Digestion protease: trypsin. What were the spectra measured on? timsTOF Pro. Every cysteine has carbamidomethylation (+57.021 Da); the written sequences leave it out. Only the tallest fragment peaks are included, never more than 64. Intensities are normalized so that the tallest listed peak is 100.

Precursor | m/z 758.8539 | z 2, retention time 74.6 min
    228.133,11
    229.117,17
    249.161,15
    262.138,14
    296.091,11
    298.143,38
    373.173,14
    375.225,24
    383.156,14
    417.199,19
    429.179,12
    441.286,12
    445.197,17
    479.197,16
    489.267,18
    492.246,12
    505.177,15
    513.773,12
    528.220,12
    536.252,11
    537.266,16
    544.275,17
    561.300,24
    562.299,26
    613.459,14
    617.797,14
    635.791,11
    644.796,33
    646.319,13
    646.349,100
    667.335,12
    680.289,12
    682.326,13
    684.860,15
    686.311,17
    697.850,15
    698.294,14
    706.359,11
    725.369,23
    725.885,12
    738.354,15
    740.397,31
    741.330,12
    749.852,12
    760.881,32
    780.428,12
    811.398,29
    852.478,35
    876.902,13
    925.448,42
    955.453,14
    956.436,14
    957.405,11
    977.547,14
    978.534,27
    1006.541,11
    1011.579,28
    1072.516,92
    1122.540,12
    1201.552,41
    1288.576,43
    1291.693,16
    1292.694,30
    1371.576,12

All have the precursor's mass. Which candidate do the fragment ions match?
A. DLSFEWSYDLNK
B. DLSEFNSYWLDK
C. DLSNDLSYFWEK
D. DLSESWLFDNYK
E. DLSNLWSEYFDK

Option: B; peptide: DLSEFNSYWLDK. Compare the matched b and y ions: 6 for A, 11 for B, 4 for C, 7 for D and 5 for E.

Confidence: secure
Identified fragments: [(1072.516, "y8"), (1288.576, "y10"), (925.448, "y7"), (1201.552, "y9"), (298.143, "b3-H2O"), (644.796, "y10++"), (811.398, "y6"), (375.225, "y3"), (561.300, "y4"), (417.199, "a4"), (229.117, "b2"), (544.275, "y4-NH3"), (445.197, "b4"), (262.138, "y2"), (749.852, "precursor-H2O++"), (635.791, "y10-H2O++"), (706.359, "y5-H2O")]